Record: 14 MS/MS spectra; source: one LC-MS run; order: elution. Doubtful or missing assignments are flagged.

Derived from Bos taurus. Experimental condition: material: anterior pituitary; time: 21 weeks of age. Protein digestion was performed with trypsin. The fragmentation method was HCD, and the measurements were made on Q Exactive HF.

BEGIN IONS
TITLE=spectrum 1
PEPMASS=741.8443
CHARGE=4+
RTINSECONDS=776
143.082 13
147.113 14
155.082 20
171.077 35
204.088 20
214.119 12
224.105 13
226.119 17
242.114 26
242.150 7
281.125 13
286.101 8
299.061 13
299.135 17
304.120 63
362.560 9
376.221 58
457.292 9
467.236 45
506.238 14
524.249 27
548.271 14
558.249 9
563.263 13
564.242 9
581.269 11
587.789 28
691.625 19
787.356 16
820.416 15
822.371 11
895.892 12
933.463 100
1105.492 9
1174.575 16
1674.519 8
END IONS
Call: GPSGPQGPSGP(+15.99)P(+15.99)GP(+15.99)KGNSGEP(+15.99)GAP(+15.99)GSKGDTGAK
Assignment confidence: 0.30
Also possible: GPSGPQGP(+15.99)SGPP(+15.99)GP(+15.99)KGNSGEP(+15.99)GAP(+15.99)GSKGDTGAK (confidence 0.05)
Peak annotations, taking the likeliest candidate:
y1	147.113
y4	376.221
y6	548.271
y9	820.416
y10	933.463
y10^2	467.236
y13	1174.575
y13^2	587.789
b2	155.082
b3	242.114
b4	299.135
b6	524.249
b7	581.269
b10	822.371
b13	1105.492
b20^2	895.892
b3-H2O	224.105
b4-H2O	281.125
b6-H2O	506.238
b7-H2O	563.263
b7-NH3	564.242
a3	214.119
int. GP(+15.99)-CO	143.082
int. GP(+15.99)	171.077
int. PQ	226.119
int. P(+15.99)K	242.150
int. P(+15.99)GSKGD	558.249

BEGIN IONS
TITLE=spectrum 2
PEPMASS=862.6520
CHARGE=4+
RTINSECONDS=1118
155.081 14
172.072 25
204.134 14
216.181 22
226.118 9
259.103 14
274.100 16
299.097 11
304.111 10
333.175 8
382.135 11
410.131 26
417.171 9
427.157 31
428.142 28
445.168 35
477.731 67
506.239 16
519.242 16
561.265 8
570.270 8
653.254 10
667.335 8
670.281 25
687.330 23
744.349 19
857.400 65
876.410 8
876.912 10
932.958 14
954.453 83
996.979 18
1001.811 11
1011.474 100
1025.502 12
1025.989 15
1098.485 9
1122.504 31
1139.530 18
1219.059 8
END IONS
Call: no reliable match

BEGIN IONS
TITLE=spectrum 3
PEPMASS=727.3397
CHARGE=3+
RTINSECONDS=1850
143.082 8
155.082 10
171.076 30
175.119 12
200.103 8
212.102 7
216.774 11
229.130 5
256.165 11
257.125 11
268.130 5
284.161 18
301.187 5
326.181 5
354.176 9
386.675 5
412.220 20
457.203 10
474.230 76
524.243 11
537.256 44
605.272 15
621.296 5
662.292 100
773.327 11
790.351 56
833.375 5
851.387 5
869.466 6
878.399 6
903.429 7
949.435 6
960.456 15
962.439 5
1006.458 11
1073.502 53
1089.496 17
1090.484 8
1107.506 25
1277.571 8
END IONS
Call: GAAGPP(+15.99)GPP(+15.99)GSAGTP(+15.99)GLQGMP(+15.99)GER
Assignment confidence: 0.70
Peak annotations:
y1	175.119
y4	474.230
y5	605.272
y6	662.292
y7	790.351
y8	903.429
y9	960.456
y10	1073.502
y10^2	537.256
y20^2	962.439
b3	200.103
b4	257.125
b5	354.176
b7	524.243
b8	621.296
b11	878.399
b12	949.435
b13	1006.458
b14	1107.506
b16	1277.571
y4-NH3	457.203
y7-NH3	773.327
y7-H2O^2	386.675
b14-H2O	1089.496
a4	229.130
a5	326.181
int. AA	143.082
int. GP	155.082
int. P(+15.99)G	171.076
int. GPP(+15.99)	268.130
int. P(+15.99)GL	284.161
int. P(+15.99)GLQ	412.220

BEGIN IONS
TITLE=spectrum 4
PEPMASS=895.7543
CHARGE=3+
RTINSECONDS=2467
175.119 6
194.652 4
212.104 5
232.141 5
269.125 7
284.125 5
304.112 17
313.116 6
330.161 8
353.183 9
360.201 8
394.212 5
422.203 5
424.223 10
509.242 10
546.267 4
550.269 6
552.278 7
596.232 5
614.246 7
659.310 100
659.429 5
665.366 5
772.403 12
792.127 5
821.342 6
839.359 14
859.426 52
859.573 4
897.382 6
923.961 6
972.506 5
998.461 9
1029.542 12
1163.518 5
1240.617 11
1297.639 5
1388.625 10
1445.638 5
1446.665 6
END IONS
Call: GDTGP(+15.99)P(+15.99)GPQGPP(+15.99)GPQGPNGLSIP(+15.99)GEQGR
Assignment confidence: 0.65
Peak annotations:
y1	175.119
y2	232.141
y3	360.201
y5	546.267
y6	659.310
y6^2	330.161
y7	772.403
y8	859.426
y9	972.506
y10	1029.542
y12	1240.617
y13	1297.639
y19^2	923.961
b7	614.246
b9	839.359
b13	1163.518
b15	1388.625
b16	1445.638
b4-H2O	313.116
b7-H2O	596.232
b9-H2O	821.342
int. PN	212.104
int. GPN	269.125
int. GP(+15.99)P(+15.99)	284.125
int. P(+15.99)P(+15.99)GPQ	509.242
int. P(+15.99)GPQGP	550.269

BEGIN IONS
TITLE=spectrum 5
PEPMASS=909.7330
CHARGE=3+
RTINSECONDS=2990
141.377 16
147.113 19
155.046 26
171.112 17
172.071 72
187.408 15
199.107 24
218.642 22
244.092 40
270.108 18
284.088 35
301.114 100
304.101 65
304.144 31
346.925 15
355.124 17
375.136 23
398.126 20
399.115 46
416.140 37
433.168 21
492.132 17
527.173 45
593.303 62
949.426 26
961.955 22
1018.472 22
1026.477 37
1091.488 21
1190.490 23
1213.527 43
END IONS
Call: NGEDQMQDMELVETRPSGDGNFQK with an M+2 precursor
Assignment confidence: 0.85
Peak annotations:
y1	147.113
y5	593.303
y9	949.426
y17^2	961.955
y19^2	1091.488
b2	172.071
b3	301.114
b4	416.140
b2-NH3	155.046
b3-NH3	284.088
b4-H2O	398.126
b4-NH3	399.115
b5-NH3	527.173
int. DQ	244.092

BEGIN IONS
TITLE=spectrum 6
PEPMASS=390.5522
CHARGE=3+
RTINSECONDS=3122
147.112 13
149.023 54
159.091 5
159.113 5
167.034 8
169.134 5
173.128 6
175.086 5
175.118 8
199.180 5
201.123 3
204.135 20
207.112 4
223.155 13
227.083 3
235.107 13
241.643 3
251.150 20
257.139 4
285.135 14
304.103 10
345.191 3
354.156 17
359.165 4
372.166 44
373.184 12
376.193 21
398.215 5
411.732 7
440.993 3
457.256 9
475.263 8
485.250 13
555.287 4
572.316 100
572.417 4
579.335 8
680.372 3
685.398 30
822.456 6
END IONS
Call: ISFHLPVNSR
Assignment confidence: 0.99
Peak annotations:
y1	175.118
y3	376.193
y4	475.263
y5	572.316
y6	685.398
y7	822.456
y7^2	411.732
b2	201.123
b4	485.250
y3-NH3	359.165
y5-NH3	555.287
a2	173.128
a4	457.256
int. SF-CO	207.112
int. HL-CO	223.155
int. SF	235.107
int. HL	251.150
int. FH-CO	257.139
int. FH	285.135
int. SFH-H2O	354.156
int. SFH	372.166
int. FHL	398.215

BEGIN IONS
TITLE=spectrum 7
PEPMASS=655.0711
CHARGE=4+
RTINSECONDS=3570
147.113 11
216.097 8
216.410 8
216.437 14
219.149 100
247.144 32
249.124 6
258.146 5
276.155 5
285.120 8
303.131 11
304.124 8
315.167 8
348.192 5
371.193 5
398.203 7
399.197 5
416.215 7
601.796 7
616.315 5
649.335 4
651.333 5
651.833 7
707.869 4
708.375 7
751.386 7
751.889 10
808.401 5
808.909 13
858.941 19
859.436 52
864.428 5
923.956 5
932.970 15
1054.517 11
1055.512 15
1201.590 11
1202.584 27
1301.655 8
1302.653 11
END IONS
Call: GGEPAARMGASQEAVC(+57.02)NEIINIAEK with an M+2 precursor
Assignment confidence: 0.45
Peak annotations:
y1	147.113
y2	276.155
y11	1302.653
y11^2	651.833
y13^2	751.889
y15^2	859.436
y2-H2O	258.146
a3	216.097

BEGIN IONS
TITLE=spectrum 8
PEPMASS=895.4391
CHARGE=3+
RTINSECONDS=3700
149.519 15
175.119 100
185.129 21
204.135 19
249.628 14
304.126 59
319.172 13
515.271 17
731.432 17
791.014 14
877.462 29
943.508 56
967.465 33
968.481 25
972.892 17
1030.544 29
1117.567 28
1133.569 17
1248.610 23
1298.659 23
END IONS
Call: ALMQASEHVPTQAAMSSPDIVSEVGK with an M+1 precursor
Assignment confidence: 0.90
Peak annotations:
y2	204.135
y7	731.432
y9	943.508
y10	1030.544
y11	1117.567
y12	1248.610
b2	185.129
b5	515.271
b9	967.465
y19-NH3^2	968.481

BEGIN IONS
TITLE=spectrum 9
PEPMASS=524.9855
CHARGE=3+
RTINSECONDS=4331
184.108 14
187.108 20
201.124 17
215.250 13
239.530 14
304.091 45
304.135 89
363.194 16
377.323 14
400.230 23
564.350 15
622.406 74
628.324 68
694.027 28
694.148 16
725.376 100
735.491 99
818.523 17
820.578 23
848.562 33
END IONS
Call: (+57.02)-RVLPVILPPMPQR
Assignment confidence: 0.35
Peak annotations:
y3	400.230
y5	628.324
y6	725.376
y6^2	363.194
b5	622.406
b6	735.491
b7	848.562
a7	820.578

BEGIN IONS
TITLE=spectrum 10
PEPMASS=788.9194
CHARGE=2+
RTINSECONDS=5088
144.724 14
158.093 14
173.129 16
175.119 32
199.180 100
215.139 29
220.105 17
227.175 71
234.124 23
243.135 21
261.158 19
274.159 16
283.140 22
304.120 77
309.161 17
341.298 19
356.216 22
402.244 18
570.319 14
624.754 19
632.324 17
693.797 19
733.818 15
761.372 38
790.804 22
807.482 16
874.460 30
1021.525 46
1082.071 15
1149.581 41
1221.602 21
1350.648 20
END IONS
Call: LLEAGAFIC(+57.02)QALNR with an M+1 precursor
Assignment confidence: 0.99
Peak annotations:
y1	175.119
y3	402.244
y6	761.372
y7	874.460
y8	1021.525
y10	1149.581
b2	227.175
b3	356.216
y1-NH3	158.093
a2	199.180
int. LE-CO	215.139
int. LE	243.135
int. FI	261.158

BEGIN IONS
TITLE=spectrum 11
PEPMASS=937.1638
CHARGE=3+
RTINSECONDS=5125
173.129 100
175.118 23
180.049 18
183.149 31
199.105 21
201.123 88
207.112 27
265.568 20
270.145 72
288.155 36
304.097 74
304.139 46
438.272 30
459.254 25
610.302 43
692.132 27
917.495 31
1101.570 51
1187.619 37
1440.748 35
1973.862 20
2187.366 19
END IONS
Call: SLSFPILNPALSQPNQPSPPLPGSHGR with an M+1 precursor
Assignment confidence: 0.90
Peak annotations:
y1	175.118
y6	610.302
y9	917.495
y9^2	459.254
y11	1101.570
y14	1440.748
y23^2	1187.619
b2	201.123
b3	288.155
b3-H2O	270.145
a2	173.129
int. PILN	438.272

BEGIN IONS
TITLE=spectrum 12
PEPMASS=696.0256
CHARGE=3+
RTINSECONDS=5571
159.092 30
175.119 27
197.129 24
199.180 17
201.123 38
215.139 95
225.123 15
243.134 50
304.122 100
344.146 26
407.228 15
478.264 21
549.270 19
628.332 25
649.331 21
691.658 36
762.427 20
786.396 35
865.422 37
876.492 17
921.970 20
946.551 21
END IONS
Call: ELLSAWLQSIEEPERER with an M+1 precursor
Assignment confidence: 0.90
Peak annotations:
y1	175.119
y12^2	786.396
y14^2	865.422
y15^2	921.970
b2	243.134
b2-H2O	225.123
a2	215.139
int. LS	201.123
W immonium	159.092

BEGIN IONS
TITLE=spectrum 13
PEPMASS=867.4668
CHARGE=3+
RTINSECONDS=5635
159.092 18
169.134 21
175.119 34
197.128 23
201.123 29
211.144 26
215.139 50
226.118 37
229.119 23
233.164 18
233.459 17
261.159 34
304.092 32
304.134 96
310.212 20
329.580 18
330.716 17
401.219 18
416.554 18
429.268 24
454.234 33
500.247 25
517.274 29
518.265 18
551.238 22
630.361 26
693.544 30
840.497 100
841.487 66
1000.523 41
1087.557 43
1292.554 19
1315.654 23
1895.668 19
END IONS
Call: LTLTPVYASPQLDLSC(+57.02)PLLQQNK with an M+1 precursor
Assignment confidence: 0.90
Peak annotations:
y2	261.159
y4	517.274
y5	630.361
y7	840.497
y8	1000.523
y9	1087.557
y11	1315.654
b2	215.139
b4	429.268
y4-NH3	500.247
b2-H2O	197.128
b3-H2O	310.212
b8-H2O	841.487
int. LS	201.123
int. PL	211.144
int. PQ	226.118
int. LD	229.119
int. PVYAS	518.265

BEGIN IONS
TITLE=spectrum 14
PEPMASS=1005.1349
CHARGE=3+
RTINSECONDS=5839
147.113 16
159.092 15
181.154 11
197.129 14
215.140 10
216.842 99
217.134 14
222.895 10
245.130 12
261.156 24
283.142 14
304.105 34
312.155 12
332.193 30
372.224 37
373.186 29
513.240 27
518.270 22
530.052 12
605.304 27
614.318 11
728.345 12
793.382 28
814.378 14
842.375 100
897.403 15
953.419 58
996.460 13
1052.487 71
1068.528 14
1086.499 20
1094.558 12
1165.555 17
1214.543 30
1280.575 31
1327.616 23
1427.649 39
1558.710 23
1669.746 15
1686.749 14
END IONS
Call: SRGPN(+0.98)GNSAPFQLQMFDIVC(+57.02)STSWANK
Assignment confidence: 0.90
Peak annotations:
y1	147.113
y2	261.156
y3	332.193
y4	518.270
y5	605.304
y7	793.382
y8	953.419
y9	1052.487
y10	1165.555
y11	1280.575
y12	1427.649
y13	1558.710
y14	1686.749
b5	513.240
b9	842.375
b11	1086.499
b12	1214.543
b13	1327.616
b14^2	728.345
y14-NH3	1669.746
a9	814.378
int. PF-CO	217.134
int. PF	245.130
int. PFQ	373.186
W immonium	159.092